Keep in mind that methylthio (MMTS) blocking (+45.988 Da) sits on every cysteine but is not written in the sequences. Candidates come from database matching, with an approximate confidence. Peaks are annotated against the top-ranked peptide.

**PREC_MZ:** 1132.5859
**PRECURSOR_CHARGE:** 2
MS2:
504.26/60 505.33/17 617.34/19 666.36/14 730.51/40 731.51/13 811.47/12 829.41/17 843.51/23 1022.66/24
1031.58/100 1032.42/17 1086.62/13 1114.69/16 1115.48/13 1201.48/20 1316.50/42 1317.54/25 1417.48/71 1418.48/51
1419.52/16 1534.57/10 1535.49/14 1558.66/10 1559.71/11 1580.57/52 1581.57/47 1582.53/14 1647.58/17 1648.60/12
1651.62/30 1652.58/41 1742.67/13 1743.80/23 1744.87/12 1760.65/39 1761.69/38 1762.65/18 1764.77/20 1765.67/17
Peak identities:
| m/z | ion |
|---|---|
| 504.26 | y5 |
| 617.34 | y6 |
| 730.51 | y7 |
| 843.51 | y8 |
| 1086.62 | y10 |
| 1201.48 | y11 |
| 1316.50 | y12 |
| 1417.48 | y13 |
| 1580.57 | y14 |
| 1651.62 | y15 |
| 1764.77 | y16 |
| 1031.58 | y19^2 |
| 1534.57 | b14 |
| 1647.58 | b15 |
| 1760.65 | b16 |
| 1022.66 | y19-18^2 |
| 666.36 | b7-18 |
| 829.41 | b8-18 |
| 1742.67 | b16-18 |
| 1743.80 | b16-17 |
| 505.33 | y5 M+1 |
| 731.51 | y7 M+1 |
| 1317.54 | y12 M+1 |
| 1418.48 | y13 M+1 |
| 1581.57 | y14 M+1 |
| 1648.60 | b15 M+1 |
| 1744.87 | b16-17 M+1 |
| 1761.69 | b16 M+1 |
| 1765.67 | y16 M+1 |
Call: TTPSIIAYTDDNEILIGQTAK, probability 99%
PTMs: none
Monoisotopic mass: 2263.1584 Da
Intensity explained: 83%
Residues whose order the peaks leave open: P3-I5, N12-E13, G17-K21

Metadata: The peptides come from proteins digested with trypsin. Measurements were performed with LTQ Orbitrap Velos as the instrument. Fragments were measured at unit resolution, so match them within 0.5 m/z.